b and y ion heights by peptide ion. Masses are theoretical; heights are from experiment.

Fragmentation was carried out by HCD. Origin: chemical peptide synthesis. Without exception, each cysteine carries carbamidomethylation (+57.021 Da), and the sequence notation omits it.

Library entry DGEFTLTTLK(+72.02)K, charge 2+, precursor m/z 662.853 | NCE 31
147.113 20 y1+
173.056 25 b2+
302.098 49 b3+
347.229 24 y2+
449.167 3 b4+
460.313 8 y3+
512.308 2 y8++
550.214 6 b5+
561.361 13 y4+
662.408 100 y5+
775.492 15 y6+
876.540 28 y7+
1023.608 21 y8+
1152.651 2 y9+

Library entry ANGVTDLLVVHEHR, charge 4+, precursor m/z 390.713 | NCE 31
175.119 40 y1+
186.087 15 b2+
243.109 32 b3+
259.477 3 y6+++
289.643 95 y4++
312.178 46 y2+
339.178 78 y5++
342.177 27 b4+
373.209 21 y9+++
388.712 100 y6++
441.220 39 y3+
443.225 3 b5+
445.254 96 y7++
501.796 25 y8++
558.252 23 b6+
559.309 20 y9++
560.311 2 b11++
578.279 76 y4+
609.833 14 y10++
659.367 3 y11++
671.336 11 b7+
677.348 51 y5+
687.878 2 y12++
776.416 16 y6+
784.420 2 b8+
889.500 3 y7+
1002.584 1 y8+

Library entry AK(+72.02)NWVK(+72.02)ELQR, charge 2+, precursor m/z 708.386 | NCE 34
175.119 17 y1+
272.160 43 b2+
303.178 10 y2+
373.214 1 y5++
386.203 25 b3+
416.262 13 y3+
422.748 1 y6++
515.788 1 y7++
545.304 19 y4+
572.283 7 b4+
671.351 2 b5+
745.420 66 y5+
844.489 58 y6+
871.467 1 b6+
1030.568 47 y7+
1144.611 100 y8+

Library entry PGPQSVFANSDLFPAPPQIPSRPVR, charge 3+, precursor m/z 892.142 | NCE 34
155.081 18 b2+
175.119 23 y1+
252.134 4 b3+
356.217 6 y6++
371.240 8 y3+
380.193 33 b4+
467.225 7 b5+
525.314 8 y9++
566.293 4 b6+
573.841 56 y10++
609.359 3 y11++
657.886 47 y12++
711.426 8 y6+
713.362 6 b7+
731.420 17 y13++
784.399 2 b8+
787.962 63 y14++
845.475 9 y15++
888.991 12 y16++
898.442 2 b9+
946.013 25 y17++
981.531 43 y18++
1049.621 8 y9+
1055.066 100 y19++
1100.501 14 b11+
1104.600 34 y20++
1146.674 16 y10+
1148.116 68 y21++
1212.145 16 y22++
1213.585 8 b12+
1260.672 12 y23++
1289.182 18 y24++
1314.764 13 y12+
1360.653 3 b13+

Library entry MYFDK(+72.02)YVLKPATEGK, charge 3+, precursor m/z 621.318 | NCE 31
147.113 69 y1+
204.134 56 y2+
295.111 33 b2+
301.661 3 y6++
333.177 15 y3+
379.165 1 b5++
434.225 18 y4+
442.180 6 b3+
505.262 6 y5+
510.231 1 b7++
553.316 11 y10++
557.206 3 b4+
602.314 100 y6+
653.374 41 y11++
679.347 1 b10++
710.888 34 y12++
730.409 43 y7+
757.323 1 b5+
784.422 55 y13++
843.493 44 y8+
865.954 49 y14++
920.386 3 b6+
942.562 46 y9+
1105.625 26 y10+
1305.741 2 y11+
1420.768 7 y12+

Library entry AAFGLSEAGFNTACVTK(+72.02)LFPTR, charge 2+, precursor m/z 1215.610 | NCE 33
143.081 3 b2+
175.119 22 y1+
276.167 4 y2+
290.150 7 b3+
347.171 34 b4+
373.219 100 y3+
460.255 13 b5+
520.288 73 y4+
547.287 4 b6+
633.372 34 y5+
676.330 7 b7+
747.367 4 b8+
804.389 5 b9+
833.488 24 y6+
934.536 41 y7+
951.457 2 b10+
1033.604 24 y8+
1065.500 2 b11+
1166.548 1 b12+
1683.852 40 y14+